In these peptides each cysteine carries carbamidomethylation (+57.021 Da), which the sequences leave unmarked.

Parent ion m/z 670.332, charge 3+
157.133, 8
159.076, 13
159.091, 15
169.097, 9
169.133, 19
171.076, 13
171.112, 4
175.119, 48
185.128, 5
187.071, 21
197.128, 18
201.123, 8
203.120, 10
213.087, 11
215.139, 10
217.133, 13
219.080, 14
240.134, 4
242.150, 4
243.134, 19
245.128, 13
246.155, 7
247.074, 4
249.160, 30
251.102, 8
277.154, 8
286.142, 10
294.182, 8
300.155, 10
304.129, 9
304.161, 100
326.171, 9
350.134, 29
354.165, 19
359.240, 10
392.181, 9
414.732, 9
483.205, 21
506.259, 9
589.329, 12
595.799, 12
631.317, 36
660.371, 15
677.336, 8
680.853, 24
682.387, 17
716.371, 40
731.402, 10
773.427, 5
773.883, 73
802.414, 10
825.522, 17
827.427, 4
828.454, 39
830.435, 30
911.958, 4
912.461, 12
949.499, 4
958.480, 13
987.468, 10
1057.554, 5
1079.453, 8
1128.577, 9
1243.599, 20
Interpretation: ADYLDAVASVGCVLRDER (prob. 99%)
Backbone bonds with an ion: 9 of 17; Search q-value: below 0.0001; Protein: Lipoprotein, putative (SPO2781, Q5LPR8); Location: 39-56; Taxon: Ruegeria pomeroyi; Measured neutral mass: 2007.974 Da; Stretches of unproven order: A1-D2, S9-D16
What each peak is:
m/z 159.08: a2
m/z 171.11: internal AV
m/z 175.12: y1
m/z 187.07: b2
m/z 242.15: internal AVA
m/z 249.16: internal YL-CO
m/z 277.15: internal YL
m/z 300.16: internal LDA
m/z 304.16: y2
m/z 350.13: b3
m/z 392.18: internal DYL
m/z 595.80: y10²⁺
m/z 631.32: y11²⁺
m/z 680.85: y12²⁺
m/z 716.37: y13²⁺
m/z 773.88: y14²⁺
m/z 911.96: y16²⁺
m/z 987.47: b10-H2O

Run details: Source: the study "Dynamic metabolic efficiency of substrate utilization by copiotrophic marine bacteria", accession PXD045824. Organisms in this study: Alteromonas macleodii and Ruegeria pomeroyi DSS-3. Sample details: strain: DSS-3; material: cells; medium: acetate. The proteins were cleaved with trypsin. MS used: Orbitrap Fusion.